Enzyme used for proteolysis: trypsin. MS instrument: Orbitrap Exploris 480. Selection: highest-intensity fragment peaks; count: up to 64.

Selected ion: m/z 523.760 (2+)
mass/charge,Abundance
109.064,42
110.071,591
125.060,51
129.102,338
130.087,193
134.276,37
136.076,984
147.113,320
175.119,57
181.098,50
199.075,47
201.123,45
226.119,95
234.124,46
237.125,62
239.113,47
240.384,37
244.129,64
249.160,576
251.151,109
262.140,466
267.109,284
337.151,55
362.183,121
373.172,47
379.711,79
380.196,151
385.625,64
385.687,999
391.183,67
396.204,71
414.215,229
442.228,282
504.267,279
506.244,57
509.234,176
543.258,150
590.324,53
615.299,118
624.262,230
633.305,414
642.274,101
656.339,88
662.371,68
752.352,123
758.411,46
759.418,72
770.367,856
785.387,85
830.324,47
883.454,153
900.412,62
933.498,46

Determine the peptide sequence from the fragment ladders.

Converting the precursor at m/z 523.760 (2+) to neutral mass gives 1045.505 Da.

For the y series, read from the C-terminus and start from water plus a proton (19.018):
y1 147.113: +128.095 = K
y2 262.140: +115.027 = D
y3 391.183: +129.043 = E
y4 504.267: +113.084 = L/I
y5 633.305: +129.038 = E
y6 770.367: +137.062 = H
y7 883.454: +113.087 = L/I
Whole peptide (MH+) minus the last y ion: 163.06 = Y

b-ion series, N-terminus onward, starting at 1.007 (a proton):
b 414.215: +413.208 = a gap (residues unknown)
b 543.258: +129.043 = E
b 656.339: +113.081 = L/I
b 785.387: +129.048 = E
b 900.412: +115.025 = D
Spacing between the final b ion and MH+ minus water: 128.09 = K

The assignment is YLHELEDK, and calculation gives its mass as 1045.508 Da. The masses do not tell L from I, so that choice is not read from the ladders.

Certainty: 99%
Fragment matches: 147.113: y1, 262.140: y2, 391.183: y3, 504.267: y4, 633.305: y5, 770.367: y6, 385.687: y6++, 883.454: y7, 442.228: y7++, 414.215: b3, 543.258: b4, 656.339: b5, 785.387: b6, 900.412: b7, 129.102: y1-H2O, 130.087: y1-NH3, 244.129: y2-H2O, 373.172: y3-H2O, 615.299: y5-H2O, 752.352: y6-H2O, 396.204: b3-H2O, 249.160: a2, 239.113: internal-HE-CO, 251.151: internal-LH, 267.109: internal-HE, 362.183: internal-LHE-H2O, 380.196: internal-LHE, 509.234: internal-HELE, 110.071: H immonium, 136.076: Y immonium